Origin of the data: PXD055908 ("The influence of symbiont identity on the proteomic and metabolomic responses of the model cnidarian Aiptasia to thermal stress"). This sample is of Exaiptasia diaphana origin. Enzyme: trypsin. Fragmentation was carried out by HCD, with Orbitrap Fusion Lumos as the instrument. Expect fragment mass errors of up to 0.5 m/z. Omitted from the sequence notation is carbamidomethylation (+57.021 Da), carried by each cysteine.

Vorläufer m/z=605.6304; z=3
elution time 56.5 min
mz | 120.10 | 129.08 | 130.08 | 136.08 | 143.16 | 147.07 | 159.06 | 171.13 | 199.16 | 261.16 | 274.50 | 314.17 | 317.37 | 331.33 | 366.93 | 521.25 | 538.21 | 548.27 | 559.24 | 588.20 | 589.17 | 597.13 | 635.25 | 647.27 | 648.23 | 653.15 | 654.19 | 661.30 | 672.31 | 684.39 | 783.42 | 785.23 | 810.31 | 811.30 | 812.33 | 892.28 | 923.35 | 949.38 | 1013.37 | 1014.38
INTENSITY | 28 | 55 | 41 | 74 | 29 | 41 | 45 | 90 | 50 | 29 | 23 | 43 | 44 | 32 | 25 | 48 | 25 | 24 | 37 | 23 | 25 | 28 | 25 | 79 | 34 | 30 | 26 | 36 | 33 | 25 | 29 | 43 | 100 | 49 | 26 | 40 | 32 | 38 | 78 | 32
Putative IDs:
* RVDFEYIEQNPYNK [almost certain, 99%]
Modifications: none
Calculated monoisotopic mass: 1813.8635 Da
Mass error: +3.2 ppm
Matched intensity: 39%
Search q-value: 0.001
Source protein: Glutathione S-transferase omega (A0A913Y1N5)
Position in protein: 28-41
Protein's organism: Exaiptasia diaphana
Precursor neutral mass: 1813.869 Da
What each peak is:
imm. F: 120.10
a1 or y1-H2O: 129.08
imm. Y: 136.08
y1: 147.07
y2: 261.16
y4: 521.25
y5: 635.25
b5: 647.27
b5 M+1: 648.23
b6: 810.31
b6 M+1: 811.30
y7: 892.28
b7: 923.35